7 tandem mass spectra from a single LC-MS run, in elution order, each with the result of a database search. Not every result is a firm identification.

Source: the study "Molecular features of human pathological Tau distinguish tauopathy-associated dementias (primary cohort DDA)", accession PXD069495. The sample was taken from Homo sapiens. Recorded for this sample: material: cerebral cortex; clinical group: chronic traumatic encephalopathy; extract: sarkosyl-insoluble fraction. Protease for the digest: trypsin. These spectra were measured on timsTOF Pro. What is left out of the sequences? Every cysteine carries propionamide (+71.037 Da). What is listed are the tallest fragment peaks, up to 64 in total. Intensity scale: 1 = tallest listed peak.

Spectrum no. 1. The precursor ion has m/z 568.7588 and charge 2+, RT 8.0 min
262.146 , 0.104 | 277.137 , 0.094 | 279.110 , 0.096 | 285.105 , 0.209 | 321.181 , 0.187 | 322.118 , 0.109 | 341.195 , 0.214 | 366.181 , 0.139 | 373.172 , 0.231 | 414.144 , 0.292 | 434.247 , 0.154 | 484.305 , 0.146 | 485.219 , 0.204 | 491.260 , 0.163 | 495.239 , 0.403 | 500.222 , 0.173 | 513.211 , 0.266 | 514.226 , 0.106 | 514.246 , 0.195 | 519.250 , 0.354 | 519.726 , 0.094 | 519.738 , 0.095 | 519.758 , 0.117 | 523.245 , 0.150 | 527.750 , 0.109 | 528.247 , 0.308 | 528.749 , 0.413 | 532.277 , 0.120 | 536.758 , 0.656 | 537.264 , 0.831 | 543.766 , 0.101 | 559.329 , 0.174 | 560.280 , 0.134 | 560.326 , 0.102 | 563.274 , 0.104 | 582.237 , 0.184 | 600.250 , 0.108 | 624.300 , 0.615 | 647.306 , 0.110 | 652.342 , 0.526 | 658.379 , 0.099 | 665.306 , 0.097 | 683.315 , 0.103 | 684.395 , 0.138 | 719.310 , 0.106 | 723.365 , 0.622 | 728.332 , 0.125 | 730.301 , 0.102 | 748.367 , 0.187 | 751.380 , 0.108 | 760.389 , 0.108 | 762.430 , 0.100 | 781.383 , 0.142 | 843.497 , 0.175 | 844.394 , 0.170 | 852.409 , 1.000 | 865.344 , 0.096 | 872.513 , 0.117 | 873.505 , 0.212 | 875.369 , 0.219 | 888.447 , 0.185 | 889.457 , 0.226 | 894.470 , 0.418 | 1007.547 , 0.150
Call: M(+15.99)HEVSFQDK (0.99)
Explained intensity: 45%
Precursor neutral mass: 1135.503 Da
Order taken from the database: F6-Q7, D8-K9
Matched peaks: 285.105 b2 | 373.172 y3-NH3 | 414.144 b3 | 485.219 a4 | 495.239 y8(2+) | 513.211 b4 | 519.250 y4-H2O | 536.758 precursor-CH4SO(2+) | 537.264 y4 | 582.237 b5-H2O | 600.250 b5 | 624.300 y5 | 683.315 b6-CH4SO | 723.365 y6 | 852.409 y7 | 875.369 b7
Likely also present: KLLEPVDHGK/2 at m/z 568.33, with 341.195 y3 | 652.342 y6 | 781.383 y7 | 894.470 y8 | 1007.547 y9

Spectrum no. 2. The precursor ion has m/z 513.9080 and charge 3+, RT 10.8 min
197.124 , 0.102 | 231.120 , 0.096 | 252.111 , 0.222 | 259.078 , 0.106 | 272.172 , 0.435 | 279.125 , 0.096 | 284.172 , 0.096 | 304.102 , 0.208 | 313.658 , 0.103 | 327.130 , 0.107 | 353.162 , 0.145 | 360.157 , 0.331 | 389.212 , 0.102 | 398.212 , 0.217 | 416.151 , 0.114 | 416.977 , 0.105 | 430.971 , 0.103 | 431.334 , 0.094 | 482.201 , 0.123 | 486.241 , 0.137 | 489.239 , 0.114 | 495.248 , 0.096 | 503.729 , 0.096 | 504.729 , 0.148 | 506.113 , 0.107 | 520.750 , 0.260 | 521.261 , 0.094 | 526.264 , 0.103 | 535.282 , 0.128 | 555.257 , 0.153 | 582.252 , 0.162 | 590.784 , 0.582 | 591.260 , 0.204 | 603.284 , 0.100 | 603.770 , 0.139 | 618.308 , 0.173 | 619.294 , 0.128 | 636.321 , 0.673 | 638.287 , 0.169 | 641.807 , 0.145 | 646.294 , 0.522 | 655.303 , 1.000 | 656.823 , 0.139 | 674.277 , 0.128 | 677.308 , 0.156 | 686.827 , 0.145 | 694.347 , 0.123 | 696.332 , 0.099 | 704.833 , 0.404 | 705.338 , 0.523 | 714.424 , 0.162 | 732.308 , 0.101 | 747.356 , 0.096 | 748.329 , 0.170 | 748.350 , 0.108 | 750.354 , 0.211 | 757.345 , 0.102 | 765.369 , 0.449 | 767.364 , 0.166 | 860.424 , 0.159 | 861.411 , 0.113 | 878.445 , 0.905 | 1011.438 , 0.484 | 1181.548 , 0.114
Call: MVECQLETHNHK (0.99)
Explained intensity: 55%
Precursor neutral mass: 1538.702 Da
Order taken from the database: C4-Q5, H11-K12
Matched peaks: 231.120 b2 | 252.111 HN internal | 284.172 y2 | 360.157 b3 | 398.212 y3 | 482.201 ETHN internal | 495.248 y8-NH3(2+) | 535.282 y4 | 590.784 y9(2+) | 618.308 y5-H2O | 619.294 y5-NH3 | 636.321 y5 | 646.294 y10-H2O(2+) | 655.303 y10(2+) | 696.332 y11-NH3(2+) | 704.833 y11(2+) | 705.338 y11(2+) isotope | 747.356 y6-H2O | 748.329 y6-NH3 | 757.345 b6-H2O | 765.369 y6 | 860.424 y7-H2O | 861.411 y7-NH3 | 878.445 y7

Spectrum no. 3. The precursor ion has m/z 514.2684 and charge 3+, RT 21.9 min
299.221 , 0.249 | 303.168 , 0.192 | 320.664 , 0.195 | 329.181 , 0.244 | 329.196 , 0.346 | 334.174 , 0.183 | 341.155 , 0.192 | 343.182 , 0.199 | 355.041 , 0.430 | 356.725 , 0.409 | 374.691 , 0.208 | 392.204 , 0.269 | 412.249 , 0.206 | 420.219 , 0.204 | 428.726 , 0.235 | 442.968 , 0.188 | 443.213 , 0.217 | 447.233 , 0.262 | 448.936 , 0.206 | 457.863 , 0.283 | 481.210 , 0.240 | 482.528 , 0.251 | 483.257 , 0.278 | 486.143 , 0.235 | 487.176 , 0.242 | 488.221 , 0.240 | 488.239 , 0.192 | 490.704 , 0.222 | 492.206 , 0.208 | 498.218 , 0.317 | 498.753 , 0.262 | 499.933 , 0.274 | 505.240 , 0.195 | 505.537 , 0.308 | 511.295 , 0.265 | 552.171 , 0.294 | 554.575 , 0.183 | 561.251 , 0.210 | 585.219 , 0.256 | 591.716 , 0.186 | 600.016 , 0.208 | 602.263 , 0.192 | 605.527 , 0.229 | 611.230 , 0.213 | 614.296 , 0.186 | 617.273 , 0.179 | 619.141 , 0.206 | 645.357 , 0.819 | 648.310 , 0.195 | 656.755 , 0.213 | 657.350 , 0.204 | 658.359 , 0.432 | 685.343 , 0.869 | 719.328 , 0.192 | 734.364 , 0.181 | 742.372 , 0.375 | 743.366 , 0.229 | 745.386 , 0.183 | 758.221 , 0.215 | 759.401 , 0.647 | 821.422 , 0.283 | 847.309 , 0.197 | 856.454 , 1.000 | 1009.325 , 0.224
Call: GLRPSCPNSQSPVK (0.90)
Explained intensity: 32%
Precursor neutral mass: 1539.783 Da
Order taken from the database: G1-S5, S9-P12, V13-K14
Matched peaks: 299.221 a3 | 334.174 b6-H2O(2+) | 343.182 b6(2+) | 412.249 y4-H2O | 420.219 y8-NH3(2+) | 428.726 y8(2+) | 511.295 b5 | 645.357 y6 | 648.310 b12(2+) | 657.350 a6 | 685.343 b6 | 742.372 y7-NH3 | 759.401 y7 | 856.454 y8

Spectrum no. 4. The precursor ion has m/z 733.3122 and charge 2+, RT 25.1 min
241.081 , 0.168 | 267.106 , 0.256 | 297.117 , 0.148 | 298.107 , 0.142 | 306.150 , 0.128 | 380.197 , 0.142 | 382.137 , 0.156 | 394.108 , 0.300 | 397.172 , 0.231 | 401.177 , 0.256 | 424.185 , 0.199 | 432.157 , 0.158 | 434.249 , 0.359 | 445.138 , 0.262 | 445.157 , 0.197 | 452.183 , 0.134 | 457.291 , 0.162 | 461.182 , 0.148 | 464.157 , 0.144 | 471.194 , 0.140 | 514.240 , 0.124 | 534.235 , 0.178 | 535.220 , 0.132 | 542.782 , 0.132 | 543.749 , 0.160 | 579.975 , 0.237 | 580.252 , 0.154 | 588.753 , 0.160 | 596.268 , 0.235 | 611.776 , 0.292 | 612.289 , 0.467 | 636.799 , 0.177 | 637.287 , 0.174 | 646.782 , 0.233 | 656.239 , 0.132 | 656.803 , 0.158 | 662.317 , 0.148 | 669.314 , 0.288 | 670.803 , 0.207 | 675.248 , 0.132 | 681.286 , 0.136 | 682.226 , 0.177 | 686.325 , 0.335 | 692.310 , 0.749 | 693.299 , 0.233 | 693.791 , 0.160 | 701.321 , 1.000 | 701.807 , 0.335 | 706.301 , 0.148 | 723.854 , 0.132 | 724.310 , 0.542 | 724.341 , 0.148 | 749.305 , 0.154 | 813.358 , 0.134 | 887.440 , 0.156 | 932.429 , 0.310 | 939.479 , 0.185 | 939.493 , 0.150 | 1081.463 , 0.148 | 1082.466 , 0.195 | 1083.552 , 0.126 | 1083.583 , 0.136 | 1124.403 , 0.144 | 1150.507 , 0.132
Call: EDAM(+15.99)AM(+15.99)VDHCLK (0.90)
Explained intensity: 17%
Precursor neutral mass: 1464.610 Da
Order taken from the database: E1-A3, M4-A5, M6-V7, D8-H9, C10-K12
Matched peaks: 298.107 b3-H2O | 434.249 y3 | 445.138 b4-H2O | 669.314 y5-NH3 | 686.325 y5 | 724.310 precursor-H2O(2+) | 932.429 y7 | 1150.507 y9

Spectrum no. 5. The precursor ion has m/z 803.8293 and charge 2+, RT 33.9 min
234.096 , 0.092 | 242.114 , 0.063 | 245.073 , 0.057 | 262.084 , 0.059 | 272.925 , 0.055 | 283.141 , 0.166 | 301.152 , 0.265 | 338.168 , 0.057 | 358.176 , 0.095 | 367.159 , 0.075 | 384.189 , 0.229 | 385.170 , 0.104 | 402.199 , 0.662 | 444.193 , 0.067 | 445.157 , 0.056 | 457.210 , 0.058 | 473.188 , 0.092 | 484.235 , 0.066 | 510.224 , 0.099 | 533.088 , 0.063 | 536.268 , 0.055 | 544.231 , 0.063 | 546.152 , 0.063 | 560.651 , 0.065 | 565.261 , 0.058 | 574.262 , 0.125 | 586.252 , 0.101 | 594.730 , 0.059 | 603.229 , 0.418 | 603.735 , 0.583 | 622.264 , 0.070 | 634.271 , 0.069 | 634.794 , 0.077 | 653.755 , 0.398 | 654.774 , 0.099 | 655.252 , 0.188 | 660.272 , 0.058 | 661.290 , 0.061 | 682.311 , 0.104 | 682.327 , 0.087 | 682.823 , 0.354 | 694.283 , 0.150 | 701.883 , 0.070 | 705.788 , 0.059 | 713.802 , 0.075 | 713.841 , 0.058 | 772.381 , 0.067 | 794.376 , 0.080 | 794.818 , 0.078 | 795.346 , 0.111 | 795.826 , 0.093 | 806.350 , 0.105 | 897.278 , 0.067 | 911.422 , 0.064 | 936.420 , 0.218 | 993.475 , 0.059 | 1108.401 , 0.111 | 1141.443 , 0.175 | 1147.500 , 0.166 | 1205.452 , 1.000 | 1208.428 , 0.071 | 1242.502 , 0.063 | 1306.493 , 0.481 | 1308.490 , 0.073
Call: NSVTPDM(+15.99)MEEM(+15.99)YK (0.45); alternatively NSVTPDMM(+15.99)EEM(+15.99)YK (0.45)
Precursor neutral mass: 1605.644 Da
Matched peaks, assuming the first: 283.141 b3-H2O | 301.152 b3 | 384.189 b4-H2O | 385.170 b4-NH3 | 402.199 b4 | 457.210 y3 | 586.252 y4 | 603.229 y9(2+) | 603.735 y9(2+) isotope | 653.755 y10(2+) | 694.283 y11-H2O(2+) | 794.818 precursor-H2O(2+) | 1108.401 y8 | 1205.452 y9 | 1242.502 y10-CH4SO | 1306.493 y10

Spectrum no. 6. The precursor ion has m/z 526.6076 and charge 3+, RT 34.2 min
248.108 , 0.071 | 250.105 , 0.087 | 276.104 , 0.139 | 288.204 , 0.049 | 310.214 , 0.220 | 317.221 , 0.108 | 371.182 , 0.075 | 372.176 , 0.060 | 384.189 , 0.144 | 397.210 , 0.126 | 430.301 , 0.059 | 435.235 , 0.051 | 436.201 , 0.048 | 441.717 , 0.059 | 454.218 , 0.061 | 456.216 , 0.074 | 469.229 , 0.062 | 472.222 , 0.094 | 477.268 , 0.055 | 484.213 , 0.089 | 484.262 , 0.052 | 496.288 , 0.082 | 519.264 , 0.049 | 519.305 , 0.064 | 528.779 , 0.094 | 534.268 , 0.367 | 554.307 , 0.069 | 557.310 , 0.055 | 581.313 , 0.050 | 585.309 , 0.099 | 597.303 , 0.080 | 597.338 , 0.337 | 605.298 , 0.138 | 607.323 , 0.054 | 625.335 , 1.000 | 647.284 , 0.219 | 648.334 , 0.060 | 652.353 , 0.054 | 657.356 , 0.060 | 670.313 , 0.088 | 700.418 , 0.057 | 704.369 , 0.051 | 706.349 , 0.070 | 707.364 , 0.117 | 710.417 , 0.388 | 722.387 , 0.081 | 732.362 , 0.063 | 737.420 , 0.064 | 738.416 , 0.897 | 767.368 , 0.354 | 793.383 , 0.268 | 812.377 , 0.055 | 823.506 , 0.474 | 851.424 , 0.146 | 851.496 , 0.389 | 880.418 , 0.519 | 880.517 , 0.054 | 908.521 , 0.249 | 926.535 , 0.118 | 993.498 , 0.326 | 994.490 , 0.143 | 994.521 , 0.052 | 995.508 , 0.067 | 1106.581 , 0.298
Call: TCPVIISSTAHYSK (0.99)
Explained intensity: 29%
Precursor neutral mass: 1576.801 Da
Order taken from the database: T1-C2, P3-V4, Y12-K14
Matched peaks: 248.108 a2 | 276.104 b2 | 310.214 PVI internal | 397.210 y3 | 454.218 b4-H2O | 472.222 b4 | 484.262 CPVI internal | 534.268 y4 | 557.310 a5 | 585.309 b5 | 605.298 y5 | 706.349 y6 | 793.383 y7 | 880.418 y8 | 993.498 y9 | 1106.581 y10

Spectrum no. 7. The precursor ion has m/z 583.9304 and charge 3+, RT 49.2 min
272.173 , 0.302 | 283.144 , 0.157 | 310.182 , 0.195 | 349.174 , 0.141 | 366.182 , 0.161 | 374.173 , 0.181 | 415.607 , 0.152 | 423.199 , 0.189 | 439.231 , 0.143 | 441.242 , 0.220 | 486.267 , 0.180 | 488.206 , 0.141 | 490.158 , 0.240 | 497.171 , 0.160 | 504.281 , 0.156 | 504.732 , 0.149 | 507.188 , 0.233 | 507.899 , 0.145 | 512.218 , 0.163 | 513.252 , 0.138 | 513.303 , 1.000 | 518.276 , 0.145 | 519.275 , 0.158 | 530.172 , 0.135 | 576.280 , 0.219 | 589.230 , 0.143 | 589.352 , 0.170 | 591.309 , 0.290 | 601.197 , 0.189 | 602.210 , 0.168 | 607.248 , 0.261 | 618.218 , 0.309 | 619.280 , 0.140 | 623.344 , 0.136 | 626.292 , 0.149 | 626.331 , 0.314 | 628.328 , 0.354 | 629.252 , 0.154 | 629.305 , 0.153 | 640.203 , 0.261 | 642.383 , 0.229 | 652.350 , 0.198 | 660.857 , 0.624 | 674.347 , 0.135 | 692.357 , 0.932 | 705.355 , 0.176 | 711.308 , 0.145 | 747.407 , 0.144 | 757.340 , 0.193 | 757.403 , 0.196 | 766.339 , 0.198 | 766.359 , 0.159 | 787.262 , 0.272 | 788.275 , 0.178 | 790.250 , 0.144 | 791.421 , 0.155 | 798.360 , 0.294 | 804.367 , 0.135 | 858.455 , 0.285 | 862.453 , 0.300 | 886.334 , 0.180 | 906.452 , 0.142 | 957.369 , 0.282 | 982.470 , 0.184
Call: DLHFLMECNHEYK (0.90)
Explained intensity: 11%
Precursor neutral mass: 1748.769 Da
Order taken from the database: D1-L2, M6-N9, Y12-K13
Matched peaks: 310.182 y2 | 366.182 b3 | 439.231 y3 | 488.206 y7-H2O(2+) | 507.899 y11(3+) | 513.252 b4 | 576.280 y4 | 619.280 y9(2+) | 626.331 b5